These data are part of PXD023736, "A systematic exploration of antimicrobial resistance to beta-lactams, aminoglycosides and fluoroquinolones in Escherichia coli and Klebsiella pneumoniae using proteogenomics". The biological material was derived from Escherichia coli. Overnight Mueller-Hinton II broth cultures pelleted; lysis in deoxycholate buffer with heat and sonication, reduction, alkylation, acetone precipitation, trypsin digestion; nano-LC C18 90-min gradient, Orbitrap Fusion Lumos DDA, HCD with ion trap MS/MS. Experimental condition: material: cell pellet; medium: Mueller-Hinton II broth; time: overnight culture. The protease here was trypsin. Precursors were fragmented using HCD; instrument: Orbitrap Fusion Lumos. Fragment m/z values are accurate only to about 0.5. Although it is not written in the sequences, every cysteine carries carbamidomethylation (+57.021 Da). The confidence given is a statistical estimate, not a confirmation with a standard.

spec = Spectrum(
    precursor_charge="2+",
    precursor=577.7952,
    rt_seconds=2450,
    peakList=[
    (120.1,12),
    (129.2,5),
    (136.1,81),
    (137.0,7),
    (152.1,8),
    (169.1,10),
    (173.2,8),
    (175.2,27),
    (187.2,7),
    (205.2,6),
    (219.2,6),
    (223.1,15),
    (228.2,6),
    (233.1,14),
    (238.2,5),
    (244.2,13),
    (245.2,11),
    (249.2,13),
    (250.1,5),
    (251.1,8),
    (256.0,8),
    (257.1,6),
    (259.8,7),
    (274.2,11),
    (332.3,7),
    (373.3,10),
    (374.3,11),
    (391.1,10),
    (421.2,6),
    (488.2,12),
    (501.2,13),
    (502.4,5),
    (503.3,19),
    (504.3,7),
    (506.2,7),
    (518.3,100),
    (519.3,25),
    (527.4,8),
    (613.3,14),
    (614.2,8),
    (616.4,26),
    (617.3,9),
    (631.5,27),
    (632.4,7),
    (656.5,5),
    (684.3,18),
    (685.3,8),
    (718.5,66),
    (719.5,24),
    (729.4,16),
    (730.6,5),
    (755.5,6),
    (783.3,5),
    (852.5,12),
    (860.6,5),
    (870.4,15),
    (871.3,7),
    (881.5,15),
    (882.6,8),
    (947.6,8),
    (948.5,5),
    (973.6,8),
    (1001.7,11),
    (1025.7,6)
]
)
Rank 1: EGSYSLPFVR, 99%
Chemical formula: C53H79N13O16; Calculated mass: 1153.5768 Da; Precursor mass error: -0.8 ppm; Backbone bonds with an ion: 8 of 9; From protein: Dimethyl sulfoxide reductase DmsA (dmsA, P18775); Position in protein: 422-431; Observed mass: 1153.576 Da; Order not fixed by the main ion series: F8-V9
Fragment ions: 518.3 -> y4+, 136.1 -> imm. Y, 718.5 -> y6+, 631.5 -> y5+, 175.2 -> y1+, 519.3 -> y4+ isotope, 719.5 -> y6+ isotope, 881.5 -> y7+, 120.1 -> imm. F, 274.2 -> b3+ or y2+, 169.1 -> b2-H2O+, 256.0 -> b3-H2O+, 882.6 -> y7+ isotope, 187.2 -> b2+, 632.4 -> y5+ isotope, 506.2 -> b5-H2O+, 421.2 -> y3+, 1025.7 -> y9+